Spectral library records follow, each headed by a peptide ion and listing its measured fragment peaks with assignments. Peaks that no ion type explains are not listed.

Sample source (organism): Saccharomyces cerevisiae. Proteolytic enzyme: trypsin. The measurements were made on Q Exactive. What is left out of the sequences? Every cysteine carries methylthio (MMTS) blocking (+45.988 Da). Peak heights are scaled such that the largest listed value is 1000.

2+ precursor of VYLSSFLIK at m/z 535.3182
84.081[118] <imm K-NH3>
86.097[801] <imm L/I>
120.081[467] <imm F>
129.102[268] <y1-H2O>
130.086[48] <y1-NH3>
136.075[1000] <imm Y>
147.112[136] <y1>
235.143[655] <a2>
260.195[127] <y2>
263.137[226] <b2>
322.139[43] <internal SSF>
348.190[38] <internal SFL>
373.279[66] <y3>
435.222[175] <internal LSSF>
694.410[260] <y6>
807.494[482] <y7>
Confidence in the match: secure

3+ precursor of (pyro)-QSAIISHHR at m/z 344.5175
84.045[100] <a1>
86.097[1000] <imm L/I>
110.071[69] <imm H>
157.133[151] <internal AI-CO>
171.076[80] <a2>
173.128[148] <internal IS-CO>
175.119[153] <y1>
185.128[47] <internal AI>
199.070[32] <b2>
201.123[44] <internal IS>
225.098[34] <internal SH>
225.122[136] <y3 2+>
259.632[23] <y4-H2O 2+>
268.637[187] <y4 2+>
312.177[128] <y2>
325.179[250] <y5 2+>
381.721[60] <y6 2+>
417.240[32] <y7 2+>
449.236[94] <y3>
518.254[22] <y4-H2O>
536.267[306] <y4>
649.352[98] <y5>
Confidence in the match: secure

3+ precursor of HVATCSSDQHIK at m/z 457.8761
101.071[68] <imm Q>
110.071[1000] <imm H>
129.102[340] <y1-H2O>
130.086[233] <y1-NH3>
147.112[323] <y1>
209.139[433] <a2>
237.134[495] <b2>
260.197[125] <y2>
290.160[151] <b3-H2O>
308.171[174] <b3>
381.150[91] <internal DQH>
391.208[297] <b4-H2O>
397.255[131] <y3>
409.219[310] <b4>
468.182[134] <internal SDQH>
508.288[139] <y4-NH3>
525.313[118] <y4>
540.203[97] <b5-H2O>
558.215[131] <b5>
627.234[79] <b6-H2O>
640.342[208] <y5>
727.373[262] <y6>
814.403[161] <y7>
Confidence in the match: secure

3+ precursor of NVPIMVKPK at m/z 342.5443
72.081[349] <imm V>
84.081[260] <imm K-NH3>
86.097[1000] <imm L/I>
129.102[276] <y1-H2O>
130.086[103] <y1-NH3>
147.112[192] <y1>
186.123[304] <a2>
226.155[65] <y2-H2O>
244.165[147] <y2>
398.239[103] <y7-NH3 2+>
406.757[93] <y7 2+>
471.326[79] <y4>
602.367[203] <y5>
715.449[64] <y6>
Confidence in the match: secure

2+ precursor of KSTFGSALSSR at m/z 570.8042
84.081[1000] <imm K-NH3>
86.097[72] <imm L/I>
101.107[114] <a1>
120.081[39] <imm F>
175.118[48] <y1>
198.122[126] <b2-H2O>
199.106[50] <b2-NH3>
216.133[99] <b2>
349.182[49] <y3>
462.267[59] <y4>
533.302[60] <y5>
561.797[78] <precursor-H2O 2+>
562.288[61] <precursor-NH3 2+>
620.333[105] <y6>
677.354[427] <y7>
824.422[365] <y8>
907.464[57] <y9-H2O>
908.451[33] <y9-NH3>
925.469[455] <y9>
994.489[76] <y10-H2O>
1012.501[623] <y10>
Confidence in the match: secure